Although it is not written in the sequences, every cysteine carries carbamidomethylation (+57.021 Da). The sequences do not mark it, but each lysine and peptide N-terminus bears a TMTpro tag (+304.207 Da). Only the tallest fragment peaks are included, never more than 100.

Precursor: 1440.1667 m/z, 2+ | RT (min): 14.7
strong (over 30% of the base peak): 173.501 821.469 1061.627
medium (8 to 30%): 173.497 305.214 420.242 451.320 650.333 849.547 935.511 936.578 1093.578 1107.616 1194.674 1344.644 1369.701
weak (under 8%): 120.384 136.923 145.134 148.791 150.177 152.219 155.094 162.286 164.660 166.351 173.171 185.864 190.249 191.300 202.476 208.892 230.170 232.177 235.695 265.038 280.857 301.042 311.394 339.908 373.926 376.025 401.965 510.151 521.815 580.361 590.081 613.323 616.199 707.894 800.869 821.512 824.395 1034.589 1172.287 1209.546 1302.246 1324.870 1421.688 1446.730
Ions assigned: [(451.32, "y1 +K"), (580.36, "y2 +E"), (821.47, "y5 +PGS"), (935.51, "y6 +N"), (1093.58, "y8 +AS"), (420.24, "b1 +D"), (650.33, "b3 +TE"), (824.40, "b5 +SS"), (305.21, "tag ion")]
Sequence: DTESSSENTTDNNSASNPGSEK
P(correct): 90%
Mods: only the fixed ones | Chemical formula: C101[13C]14H185N29[15N]4O52 | Theoretical neutral mass: 2878.3197 Da | Precursor error: -0.3 ppm | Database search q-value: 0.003

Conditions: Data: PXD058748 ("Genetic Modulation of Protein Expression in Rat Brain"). Organism of origin: Rattus norvegicus. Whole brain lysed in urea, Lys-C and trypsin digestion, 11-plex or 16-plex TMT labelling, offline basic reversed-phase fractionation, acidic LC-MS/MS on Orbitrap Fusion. Peptides were generated by digestion with trypsin. The fragmentation method was HCD, and the measurements were made on Orbitrap Fusion.